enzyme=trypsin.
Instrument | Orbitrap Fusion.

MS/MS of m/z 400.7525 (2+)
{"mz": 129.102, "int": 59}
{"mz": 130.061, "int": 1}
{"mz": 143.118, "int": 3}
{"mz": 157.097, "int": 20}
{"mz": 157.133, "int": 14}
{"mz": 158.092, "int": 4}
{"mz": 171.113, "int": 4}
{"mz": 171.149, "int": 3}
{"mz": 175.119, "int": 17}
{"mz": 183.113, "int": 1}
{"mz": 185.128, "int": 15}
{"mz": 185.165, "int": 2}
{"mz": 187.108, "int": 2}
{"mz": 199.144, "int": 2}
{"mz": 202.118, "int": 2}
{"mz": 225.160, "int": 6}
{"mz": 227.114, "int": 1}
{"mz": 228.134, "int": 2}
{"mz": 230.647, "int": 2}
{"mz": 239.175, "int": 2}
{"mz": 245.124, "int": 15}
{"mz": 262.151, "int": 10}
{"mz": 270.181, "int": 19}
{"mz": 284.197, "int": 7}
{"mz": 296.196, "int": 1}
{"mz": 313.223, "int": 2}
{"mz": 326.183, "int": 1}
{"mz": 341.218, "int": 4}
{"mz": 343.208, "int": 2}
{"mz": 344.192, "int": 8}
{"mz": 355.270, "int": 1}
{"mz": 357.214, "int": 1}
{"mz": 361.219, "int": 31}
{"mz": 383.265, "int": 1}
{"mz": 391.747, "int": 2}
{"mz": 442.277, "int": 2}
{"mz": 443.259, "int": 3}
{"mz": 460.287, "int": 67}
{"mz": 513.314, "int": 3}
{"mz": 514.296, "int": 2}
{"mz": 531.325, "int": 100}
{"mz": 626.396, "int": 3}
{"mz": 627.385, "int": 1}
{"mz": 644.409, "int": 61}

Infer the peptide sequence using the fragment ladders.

Given a precursor m/z of 400.7525 and a charge of 2+, the neutral mass equals 799.490 Da.

y ladder, read from the C-terminal end, beginning with water plus a proton (19.018):
y1 175.119: +156.101 = R
y2 262.151: +87.032 = S
y3 361.219: +99.068 = V
y4 460.287: +99.068 = V
y5 531.325: +71.038 = A
y6 644.409: +113.084 = L/I
Going from the last y ion to the whole peptide (MH+): 156.09 = a gap, perhaps R, or G + V

The b ions, taken from the N-terminus, build up from a proton (1.007):
b 157.097: +156.090 = a gap, perhaps R, or G + V
b 270.181: +113.084 = L/I
b 341.218: +71.037 = A

Sequence with mass gaps: (156.090 Da)LAVVSR. L = Leu or Ile.

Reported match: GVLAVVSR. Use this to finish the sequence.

GV accounts for the 156.090 gap (calc. 156.090).
Total: 799.492 Da calculated, 799.490 Da from the precursor.

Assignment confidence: 99%
Fragment annotation: a2 at 129.102; int(AV-CO) at 143.118; b2 at 157.097; int(LA-CO) at 157.133; y1-NH3 at 158.092; int(AV) at 171.113; int(VV-CO) at 171.149; y1 at 175.119; int(LA) at 185.128; int(VS) at 187.108; int(VV) at 199.144; y4(2+) at 230.647; y2-NH3 at 245.124; y2 at 262.151; b3 at 270.181; int(VLA) at 284.197; a4 at 313.223; b4 at 341.218; y3-H2O at 343.208; y3-NH3 at 344.192; int(AVVS) at 357.214; y3 at 361.219; int(VLAV) at 383.265; parent-H2O(2+) at 391.747; y4-H2O at 442.277; y4-NH3 at 443.259; y4 at 460.287; y5-H2O at 513.314; y5-NH3 at 514.296; y5 at 531.325; y6-NH3 at 627.385; y6 at 644.409